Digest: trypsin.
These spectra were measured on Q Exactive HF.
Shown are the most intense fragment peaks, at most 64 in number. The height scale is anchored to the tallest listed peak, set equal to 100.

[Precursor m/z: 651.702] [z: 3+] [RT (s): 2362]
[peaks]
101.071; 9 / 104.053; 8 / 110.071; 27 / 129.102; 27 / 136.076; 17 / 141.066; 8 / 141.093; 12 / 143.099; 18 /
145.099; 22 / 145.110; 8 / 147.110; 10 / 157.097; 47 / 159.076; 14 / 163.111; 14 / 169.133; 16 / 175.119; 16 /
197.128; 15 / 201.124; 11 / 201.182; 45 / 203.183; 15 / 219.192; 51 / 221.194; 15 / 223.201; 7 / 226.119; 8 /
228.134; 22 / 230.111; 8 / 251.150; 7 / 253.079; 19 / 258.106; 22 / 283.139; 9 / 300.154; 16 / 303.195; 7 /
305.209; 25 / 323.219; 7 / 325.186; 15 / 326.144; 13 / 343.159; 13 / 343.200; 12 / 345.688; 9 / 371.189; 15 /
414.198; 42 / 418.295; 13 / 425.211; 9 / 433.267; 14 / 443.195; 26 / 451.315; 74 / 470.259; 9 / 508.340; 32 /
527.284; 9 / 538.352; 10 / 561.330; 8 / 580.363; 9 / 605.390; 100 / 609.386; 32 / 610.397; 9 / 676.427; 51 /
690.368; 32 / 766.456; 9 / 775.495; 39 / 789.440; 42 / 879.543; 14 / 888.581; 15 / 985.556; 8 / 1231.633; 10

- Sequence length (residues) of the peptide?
  It contains 12 residues.

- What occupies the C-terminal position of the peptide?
  K = lysine.

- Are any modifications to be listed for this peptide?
  Yes. To be listed: an iTRAQ 8-plex tag on the N-terminus and an iTRAQ 8-plex tag on K12.

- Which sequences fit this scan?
  [+304.2054]-QQEVPVMDITGK[+304.2054]
Assignment confidence: 99%

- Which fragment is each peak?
  m/z 451.315: y1
m/z 508.340: y2
m/z 609.386: y3
m/z 433.267: b1
m/z 561.330: b2
m/z 690.368: b3
m/z 789.440: b4
m/z 985.556: b6
m/z 1231.633: b8
m/z 443.195: internal-PVMD
m/z 101.071: imm. Q
m/z 104.053: imm. M

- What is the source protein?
  Spectrin alpha chain (C7M84_018870, A0A3R7LUE4), residues 962 to 973.

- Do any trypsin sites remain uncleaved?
  There are none.

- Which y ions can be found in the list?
  y1, y2 and y3.

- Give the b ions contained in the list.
  b1, b2, b3, b4, b6 and b8.